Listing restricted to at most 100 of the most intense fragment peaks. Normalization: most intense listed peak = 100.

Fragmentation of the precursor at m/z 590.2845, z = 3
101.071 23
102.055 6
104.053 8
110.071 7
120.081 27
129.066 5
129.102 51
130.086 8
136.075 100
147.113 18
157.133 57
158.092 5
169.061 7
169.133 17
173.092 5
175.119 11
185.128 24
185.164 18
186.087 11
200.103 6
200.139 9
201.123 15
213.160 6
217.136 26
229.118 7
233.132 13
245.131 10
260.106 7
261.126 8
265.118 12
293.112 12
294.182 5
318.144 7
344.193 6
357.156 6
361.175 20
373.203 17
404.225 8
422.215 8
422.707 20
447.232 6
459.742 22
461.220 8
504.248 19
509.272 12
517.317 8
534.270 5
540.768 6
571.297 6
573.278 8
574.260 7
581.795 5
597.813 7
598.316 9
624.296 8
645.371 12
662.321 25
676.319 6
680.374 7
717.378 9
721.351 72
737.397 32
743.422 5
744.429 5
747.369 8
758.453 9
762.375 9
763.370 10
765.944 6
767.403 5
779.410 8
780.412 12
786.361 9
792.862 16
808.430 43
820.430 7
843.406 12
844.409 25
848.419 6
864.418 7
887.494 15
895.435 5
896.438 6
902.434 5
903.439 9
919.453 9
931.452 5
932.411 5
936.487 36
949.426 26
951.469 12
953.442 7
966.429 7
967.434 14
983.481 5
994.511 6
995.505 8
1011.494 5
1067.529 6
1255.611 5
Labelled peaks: 147.113 = y1 +K; 294.182 = y2 +F; 509.272 = y4 +TN; 624.296 = y5 +D; 721.351 = y6 +P; 361.175 = y6^2; 983.481 = y8 +YV; 792.862 = y13^2; 185.128 = b2 +AL; 786.361 = b7; 949.426 = b8 +Y; 573.278 = b10^2 +VP; 129.102 = y1-18; 130.086 = y1-17; 157.133 = a2; 102.055 = E immonium; 120.081 = F immonium; 136.075 = Y immonium
Match: ALDNEDKYVPDTNFK
Conf.: confident
Calculated monoisotopic mass: 1767.8315 Da
Precursor mass error: +0.1 ppm
Explained intensity: 35%
Bonds covered: 8 of 14
Further peaks fit a co-eluting peptide: IMQAGGYVSVR, 2+, precursor 590.81. Ions: 175.119 = y1; 245.131 = b2; 680.374 = y6; 737.397 = y7; 808.430 = y8; 936.487 = y9; 1067.529 = y10

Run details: The protease here was trypsin. Precursors were fragmented using HCD; instrument: Orbitrap Exploris 480.